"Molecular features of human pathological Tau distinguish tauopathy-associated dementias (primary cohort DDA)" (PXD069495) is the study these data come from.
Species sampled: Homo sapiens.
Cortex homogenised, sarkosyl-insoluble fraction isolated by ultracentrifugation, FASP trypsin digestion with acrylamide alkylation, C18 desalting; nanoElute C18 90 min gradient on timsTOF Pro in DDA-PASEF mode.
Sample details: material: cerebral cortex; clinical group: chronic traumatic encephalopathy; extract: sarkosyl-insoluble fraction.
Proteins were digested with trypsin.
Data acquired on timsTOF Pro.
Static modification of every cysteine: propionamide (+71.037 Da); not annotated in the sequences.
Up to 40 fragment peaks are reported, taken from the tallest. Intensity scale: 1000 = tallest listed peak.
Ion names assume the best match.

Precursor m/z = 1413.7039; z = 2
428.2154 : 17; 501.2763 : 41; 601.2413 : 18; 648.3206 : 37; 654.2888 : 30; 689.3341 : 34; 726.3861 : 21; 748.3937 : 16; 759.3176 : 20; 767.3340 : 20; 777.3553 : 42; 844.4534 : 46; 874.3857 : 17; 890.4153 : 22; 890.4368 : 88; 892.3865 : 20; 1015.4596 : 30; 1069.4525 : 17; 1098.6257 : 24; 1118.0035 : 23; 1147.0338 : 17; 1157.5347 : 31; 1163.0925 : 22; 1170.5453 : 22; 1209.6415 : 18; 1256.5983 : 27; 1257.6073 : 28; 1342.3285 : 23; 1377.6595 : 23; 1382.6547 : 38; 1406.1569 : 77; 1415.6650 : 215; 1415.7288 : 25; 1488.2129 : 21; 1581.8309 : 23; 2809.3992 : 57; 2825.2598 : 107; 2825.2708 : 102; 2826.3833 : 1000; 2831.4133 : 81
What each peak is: 501.2763 = y4, 1015.4596 = y9, 1157.5347 = y11, 1256.5983 = y12, 1581.8309 = y15, 689.3341 = b7, 2826.3833 = p, 1257.6073 = y12+i
First choice: NMITGTAPLDGCILVVAANDGPMPQTR, 60%; else something else, 40%
Observed mass: 2825.393 Da